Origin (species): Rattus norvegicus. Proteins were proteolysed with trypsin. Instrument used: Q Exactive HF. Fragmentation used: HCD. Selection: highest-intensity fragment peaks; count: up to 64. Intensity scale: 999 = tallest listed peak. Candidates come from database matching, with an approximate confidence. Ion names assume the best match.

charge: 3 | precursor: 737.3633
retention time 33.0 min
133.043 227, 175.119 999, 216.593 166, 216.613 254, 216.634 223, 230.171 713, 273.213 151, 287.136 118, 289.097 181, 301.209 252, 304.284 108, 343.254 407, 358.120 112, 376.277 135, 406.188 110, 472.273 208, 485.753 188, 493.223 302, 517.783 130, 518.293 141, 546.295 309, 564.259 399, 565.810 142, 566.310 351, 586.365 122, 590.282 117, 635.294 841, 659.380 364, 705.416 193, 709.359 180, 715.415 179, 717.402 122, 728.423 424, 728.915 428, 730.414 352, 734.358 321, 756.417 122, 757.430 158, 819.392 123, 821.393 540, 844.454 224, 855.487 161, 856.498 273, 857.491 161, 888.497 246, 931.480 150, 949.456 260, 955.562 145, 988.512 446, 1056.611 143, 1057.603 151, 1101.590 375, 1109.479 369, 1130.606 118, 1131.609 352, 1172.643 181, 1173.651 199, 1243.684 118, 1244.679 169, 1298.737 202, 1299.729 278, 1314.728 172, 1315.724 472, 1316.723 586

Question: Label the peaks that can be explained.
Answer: 133.043 [Imm-C(cam)] | 175.119 [y1] | 230.171 [intact tag] | 406.188 [y3] | 493.223 [y4] | 518.293 [a3] | 546.295 [b3] | 564.259 [y5] | 635.294 [y6] | 659.380 [b4] | 730.414 [b5] | 734.358 [y7] | 821.393 [y8] | 844.454 [b6] | 931.480 [b7] | 949.456 [y9] | 988.512 [b8] | 1101.590 [b9] | 1109.479 [y10]

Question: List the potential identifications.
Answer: [+229.1629]-C[+57.0215]GVIANSGLC[+57.0215]QSVAASC[+57.0215]AR
Confidence: 0.99

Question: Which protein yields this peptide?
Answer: Microfibril associated protein 2 (Mfap2, D3Z952), residues 162 to 180.

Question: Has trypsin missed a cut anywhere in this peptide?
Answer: No missed cleavages.

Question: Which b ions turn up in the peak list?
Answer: b3, b4, b5, b6, b7, b8 and b9.

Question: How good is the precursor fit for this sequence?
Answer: We calculate m/z 737.3608, so the error is +3.4 ppm.